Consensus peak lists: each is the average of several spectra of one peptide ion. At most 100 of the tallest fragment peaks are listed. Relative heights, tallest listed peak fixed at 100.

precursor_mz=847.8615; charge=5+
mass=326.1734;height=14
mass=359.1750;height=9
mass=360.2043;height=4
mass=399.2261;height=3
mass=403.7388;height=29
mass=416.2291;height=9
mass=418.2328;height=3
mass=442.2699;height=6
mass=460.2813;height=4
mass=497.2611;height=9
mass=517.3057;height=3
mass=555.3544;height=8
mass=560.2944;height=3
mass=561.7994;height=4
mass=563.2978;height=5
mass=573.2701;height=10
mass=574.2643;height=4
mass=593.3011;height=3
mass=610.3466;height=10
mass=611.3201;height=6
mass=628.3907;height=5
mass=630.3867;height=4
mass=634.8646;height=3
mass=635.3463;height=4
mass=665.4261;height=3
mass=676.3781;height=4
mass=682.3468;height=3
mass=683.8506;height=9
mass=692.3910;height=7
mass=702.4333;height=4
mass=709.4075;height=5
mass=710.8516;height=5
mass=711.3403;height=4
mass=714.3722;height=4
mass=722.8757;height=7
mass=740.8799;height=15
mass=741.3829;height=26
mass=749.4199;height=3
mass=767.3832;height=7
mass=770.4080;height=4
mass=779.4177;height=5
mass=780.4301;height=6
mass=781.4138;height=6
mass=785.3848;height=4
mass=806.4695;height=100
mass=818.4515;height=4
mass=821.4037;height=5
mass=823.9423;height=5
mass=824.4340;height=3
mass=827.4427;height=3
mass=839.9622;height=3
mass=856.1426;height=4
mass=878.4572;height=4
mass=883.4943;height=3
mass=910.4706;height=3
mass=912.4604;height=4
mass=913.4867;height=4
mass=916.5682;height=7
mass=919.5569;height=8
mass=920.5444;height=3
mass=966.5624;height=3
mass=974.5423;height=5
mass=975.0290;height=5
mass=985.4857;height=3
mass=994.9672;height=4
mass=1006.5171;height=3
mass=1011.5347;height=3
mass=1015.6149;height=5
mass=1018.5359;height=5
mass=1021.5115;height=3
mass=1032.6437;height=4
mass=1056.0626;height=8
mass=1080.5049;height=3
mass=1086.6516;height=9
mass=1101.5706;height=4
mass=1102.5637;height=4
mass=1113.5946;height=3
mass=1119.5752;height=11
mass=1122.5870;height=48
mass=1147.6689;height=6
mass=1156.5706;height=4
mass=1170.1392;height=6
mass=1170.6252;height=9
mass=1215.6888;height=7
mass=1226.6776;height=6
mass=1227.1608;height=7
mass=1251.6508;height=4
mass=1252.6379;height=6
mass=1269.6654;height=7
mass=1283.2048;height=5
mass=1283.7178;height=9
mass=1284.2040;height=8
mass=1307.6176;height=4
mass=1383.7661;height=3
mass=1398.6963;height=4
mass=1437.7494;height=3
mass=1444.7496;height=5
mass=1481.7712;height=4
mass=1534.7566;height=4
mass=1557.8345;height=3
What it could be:
1. AKEIIFNSDTPIDLILLDIYMQKENGLDLLPVLHNAR (99%)
Calculated monoisotopic mass: 4234.2712 Da; Cleavages seen: 20 of 36; Species: Escherichia coli
Fragment assignments:
m/z 326.1734: int(PID)
m/z 360.2043: y3
m/z 399.2261: int(GLDL)
m/z 403.7388: y7²⁺
m/z 442.2699: b4
m/z 460.2813: y8²⁺
m/z 497.2611: y4
m/z 555.3544: b5
m/z 560.2944: b10²⁺
m/z 610.3466: y5
m/z 665.4261: int(PIDLIL)
m/z 692.3910: y6-NH3
m/z 702.4333: b6
m/z 709.4075: y6
m/z 714.3722: b13-NH3²⁺
m/z 722.8757: b13²⁺
m/z 770.4080: b14-H2O²⁺
m/z 779.4177: b14²⁺
m/z 780.4301: y20³⁺
m/z 806.4695: y7
m/z 827.4427: b15-NH3²⁺
m/z 883.4943: b16-H2O²⁺
m/z 919.5569: y8
m/z 974.5423: y17²⁺
m/z 975.0290: y17²⁺+i
m/z 1015.6149: y9-NH3
m/z 1018.5359: b9
m/z 1032.6437: y9
m/z 1056.0626: y18²⁺
m/z 1101.5706: b10-H2O
m/z 1102.5637: b10-NH3
m/z 1119.5752: b10
m/z 1147.6689: y10
m/z 1170.1392: y20²⁺
m/z 1170.6252: y20²⁺+i
m/z 1226.6776: y21²⁺
m/z 1227.1608: y21²⁺+i
m/z 1283.2048: y22²⁺
m/z 1283.7178: y22²⁺+i
m/z 1284.2040: y22²⁺+2i
m/z 1444.7496: b13
m/z 1557.8345: b14

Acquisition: The biological material was derived from Escherichia coli. Fragmentation by HCD.